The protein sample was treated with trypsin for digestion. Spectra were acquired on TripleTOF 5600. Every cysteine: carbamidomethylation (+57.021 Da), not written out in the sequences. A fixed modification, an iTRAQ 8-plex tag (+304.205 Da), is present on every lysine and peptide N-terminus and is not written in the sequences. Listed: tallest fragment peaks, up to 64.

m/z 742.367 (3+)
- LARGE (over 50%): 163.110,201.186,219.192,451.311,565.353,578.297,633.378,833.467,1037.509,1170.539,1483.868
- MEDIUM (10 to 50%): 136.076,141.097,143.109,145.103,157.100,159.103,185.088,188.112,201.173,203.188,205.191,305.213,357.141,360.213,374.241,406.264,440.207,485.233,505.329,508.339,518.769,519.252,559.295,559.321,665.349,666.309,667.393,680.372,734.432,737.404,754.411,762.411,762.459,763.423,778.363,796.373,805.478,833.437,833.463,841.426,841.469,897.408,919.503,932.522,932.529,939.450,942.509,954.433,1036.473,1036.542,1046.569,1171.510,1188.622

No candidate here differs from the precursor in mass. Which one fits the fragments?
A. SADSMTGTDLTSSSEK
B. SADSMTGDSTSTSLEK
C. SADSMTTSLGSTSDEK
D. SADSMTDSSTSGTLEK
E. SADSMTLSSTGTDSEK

Choice A, SADSMTGTDLTSSSEK.

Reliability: 99%
Interpreted peaks: y1 (451.311); b3 (578.297); b9 (1170.539); y4-NH3 (737.404); b4 (665.349); y3 (667.393); intact tag (305.213); b5 (796.373); b5-H2O (778.363); y6 (942.509); y4 (754.411); y5 (841.469); b7 (954.433)